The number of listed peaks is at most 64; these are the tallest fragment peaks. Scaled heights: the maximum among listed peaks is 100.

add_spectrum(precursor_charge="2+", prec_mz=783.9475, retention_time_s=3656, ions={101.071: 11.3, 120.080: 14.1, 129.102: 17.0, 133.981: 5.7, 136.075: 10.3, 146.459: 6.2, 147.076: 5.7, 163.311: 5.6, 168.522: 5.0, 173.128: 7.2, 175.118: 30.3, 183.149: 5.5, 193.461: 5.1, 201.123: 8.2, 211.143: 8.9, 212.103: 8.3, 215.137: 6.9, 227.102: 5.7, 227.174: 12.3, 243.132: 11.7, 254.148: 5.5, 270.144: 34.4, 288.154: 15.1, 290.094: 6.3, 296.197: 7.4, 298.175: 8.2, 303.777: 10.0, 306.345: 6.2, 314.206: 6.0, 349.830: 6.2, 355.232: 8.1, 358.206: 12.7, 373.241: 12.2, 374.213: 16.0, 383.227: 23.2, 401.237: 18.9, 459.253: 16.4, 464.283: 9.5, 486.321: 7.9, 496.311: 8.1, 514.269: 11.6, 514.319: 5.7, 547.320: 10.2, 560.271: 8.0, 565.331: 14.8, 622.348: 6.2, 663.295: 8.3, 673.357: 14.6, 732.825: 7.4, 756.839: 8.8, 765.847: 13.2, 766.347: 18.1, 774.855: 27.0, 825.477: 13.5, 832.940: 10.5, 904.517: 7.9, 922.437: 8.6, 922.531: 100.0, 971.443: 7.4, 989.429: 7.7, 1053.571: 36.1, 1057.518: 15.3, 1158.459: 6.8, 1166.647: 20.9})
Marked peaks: 358.206 -> y3 +PNK, 459.253 -> y4 +T, 825.477 -> y8, 922.531 -> y9 +P, 1053.571 -> y10 +M, 1166.647 -> y11 +L, 201.123 -> b2 +LS, 288.154 -> b3 +S, 401.237 -> b4 +L, 514.319 -> b5 +L, 129.102 -> y1-H2O, 904.517 -> y9-H2O, 270.144 -> b3-H2O, 383.227 -> b4-H2O, 496.311 -> b5-H2O, 173.128 -> a2, 373.241 -> a4, 212.103 -> internal-PN, 215.137 -> internal-LT, 227.174 -> internal-LL, 254.148 -> internal-GPV, 296.197 -> internal-SLL-H2O, 314.206 -> internal-SLL, 464.283 -> internal-PGPVL, 565.331 -> internal-PGPVLT, 622.348 -> internal-PVLTPN
Candidates, best first: {"LSSLLMPGPVLTPNK": "99%"}
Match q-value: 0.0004 | Neutral mass: 1565.880 Da | Order taken from the database: L1-S2, G8-L11, P13-K15

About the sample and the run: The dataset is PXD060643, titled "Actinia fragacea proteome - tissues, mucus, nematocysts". The sample was taken from Actinia fragacea. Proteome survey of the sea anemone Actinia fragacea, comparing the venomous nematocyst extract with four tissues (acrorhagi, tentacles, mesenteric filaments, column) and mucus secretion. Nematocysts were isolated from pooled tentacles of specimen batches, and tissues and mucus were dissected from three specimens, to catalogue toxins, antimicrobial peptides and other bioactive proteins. Experimental condition: extract: SDT buffer protein extract, trypsin digest. Digest: trypsin. Fragmentation: HCD; instrument: Q Exactive HF.